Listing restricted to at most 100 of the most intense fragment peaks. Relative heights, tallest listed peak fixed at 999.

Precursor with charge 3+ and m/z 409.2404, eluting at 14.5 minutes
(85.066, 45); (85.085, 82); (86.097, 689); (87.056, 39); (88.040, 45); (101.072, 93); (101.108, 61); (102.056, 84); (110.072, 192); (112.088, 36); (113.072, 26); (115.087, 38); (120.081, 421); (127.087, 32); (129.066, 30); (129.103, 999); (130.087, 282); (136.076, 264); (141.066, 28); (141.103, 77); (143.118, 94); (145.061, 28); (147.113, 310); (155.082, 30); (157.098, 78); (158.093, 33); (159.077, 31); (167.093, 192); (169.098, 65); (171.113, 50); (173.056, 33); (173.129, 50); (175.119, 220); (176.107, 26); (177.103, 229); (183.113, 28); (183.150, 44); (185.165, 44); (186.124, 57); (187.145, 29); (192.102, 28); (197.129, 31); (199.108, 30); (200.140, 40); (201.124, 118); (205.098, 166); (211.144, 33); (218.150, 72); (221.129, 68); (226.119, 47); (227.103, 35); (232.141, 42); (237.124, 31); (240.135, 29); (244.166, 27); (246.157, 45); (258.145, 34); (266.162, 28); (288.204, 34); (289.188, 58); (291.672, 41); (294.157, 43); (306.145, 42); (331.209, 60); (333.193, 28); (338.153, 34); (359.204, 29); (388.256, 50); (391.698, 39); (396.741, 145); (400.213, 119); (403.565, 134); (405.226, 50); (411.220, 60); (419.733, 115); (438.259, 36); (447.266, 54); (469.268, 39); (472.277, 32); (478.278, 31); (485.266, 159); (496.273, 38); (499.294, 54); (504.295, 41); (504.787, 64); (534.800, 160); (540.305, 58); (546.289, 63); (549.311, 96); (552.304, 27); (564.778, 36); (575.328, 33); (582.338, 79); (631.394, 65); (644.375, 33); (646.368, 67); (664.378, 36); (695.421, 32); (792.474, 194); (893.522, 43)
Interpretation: KGFTPLH(+57.02)VAAK
Estimated confidence: 0.90
PTMs: carbamidomethylation on H7; Monoisotopic mass: 1224.6979 Da; Error: +1.2 ppm; Matched intensity: 65%; Measured neutral mass: 1224.699 Da; Order not shown by the fragments: none
Fragment assignments: 86.10 is Imm-L/I; 101.11 is a1+; 110.07 is Imm-H; 120.08 is Imm-F; 129.10 is y1-H2O+; 130.09 is y1-NH3+; 143.12 is int. VA-CO; 147.11 is y1+; 158.09 is b3-H2O++; 169.10 is b2-NH3+; 171.11 is int. VA; 177.10 is int. GF-CO; 183.15 is int. PL-CO; 186.12 is b2+; 199.11 is int. TP; 200.14 is y2-H2O+; 201.12 is y2-NH3+; 205.10 is int. GF; 211.14 is int. PL; 218.15 is y2+; 266.16 is int. H(+57.02)V-CO; 289.19 is y3+; 291.67 is y5++; 294.16 is int. H(+57.02)V; 306.15 is int. GFT; 333.19 is b3+; 388.26 is y4+; 396.74 is y7++; 403.57 is parent-NH3+++; 405.23 is int. PLH(+57.02); 411.22 is b7-NH3++; 419.73 is b7++; 438.26 is y8-H2O++; 447.27 is y8++; 469.27 is b8++; 478.28 is int. LH(+57.02)VA; 496.27 is b9-NH3++; 504.30 is int. PLH(+57.02)V; 504.79 is b9++; 540.31 is b10++; 549.31 is y10++; 575.33 is int. PLH(+57.02)VA; 582.34 is y5+; 644.38 is b6+; 646.37 is int. PLH(+57.02)VAA; 695.42 is y6+; 792.47 is y7+; 893.52 is y8+

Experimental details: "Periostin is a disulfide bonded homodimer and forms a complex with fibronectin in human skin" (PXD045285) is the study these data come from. The biological material was derived from Homo sapiens. Enzyme: trypsin. These are HCD spectra acquired on Orbitrap Eclipse.